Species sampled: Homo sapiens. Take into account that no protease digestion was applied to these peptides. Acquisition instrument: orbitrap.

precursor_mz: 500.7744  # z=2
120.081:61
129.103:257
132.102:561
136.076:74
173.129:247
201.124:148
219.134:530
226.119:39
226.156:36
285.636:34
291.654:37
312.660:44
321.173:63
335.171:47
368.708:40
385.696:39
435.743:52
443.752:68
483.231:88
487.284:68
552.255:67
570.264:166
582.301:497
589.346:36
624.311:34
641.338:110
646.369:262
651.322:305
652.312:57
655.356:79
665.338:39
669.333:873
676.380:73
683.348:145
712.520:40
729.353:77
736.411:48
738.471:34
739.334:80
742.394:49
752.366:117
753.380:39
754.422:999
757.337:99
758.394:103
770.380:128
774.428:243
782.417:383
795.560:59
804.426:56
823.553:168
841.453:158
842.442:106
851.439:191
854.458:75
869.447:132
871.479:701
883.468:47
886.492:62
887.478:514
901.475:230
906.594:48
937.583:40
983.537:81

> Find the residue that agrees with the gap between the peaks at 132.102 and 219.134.
Peak-to-peak difference 87.032; matches serine (S), residue mass 87.032.

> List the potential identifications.
VPRNDSLSL (confidence 0.99)

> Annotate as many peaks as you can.
y1 (132.102), y2 (219.134), y7 (804.426), y8 (901.475), b5 (582.301), b5^2+ (291.654), b6 (669.333), b6^2+ (335.171), b7 (782.417), b8 (869.447), y2-18 (201.124), y8-18 (883.468), b6-18 (651.322), b6-17 (652.312), b8-18 (851.439), a6 (641.338), a7 (754.422), a8 (841.453), int PRND (483.231), int PRNDS (570.264), int PRNDSL (683.348)

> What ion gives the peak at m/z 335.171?
The annotation at m/z 335.171 is b6^2+, which stands for the first 6 residues (VPRNDS), charge 2+.

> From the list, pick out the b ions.
b5, b6, b7 and b8.

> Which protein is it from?
Holliday junction recognition protein (HJURP, Q8NCD3), residues 228 to 236.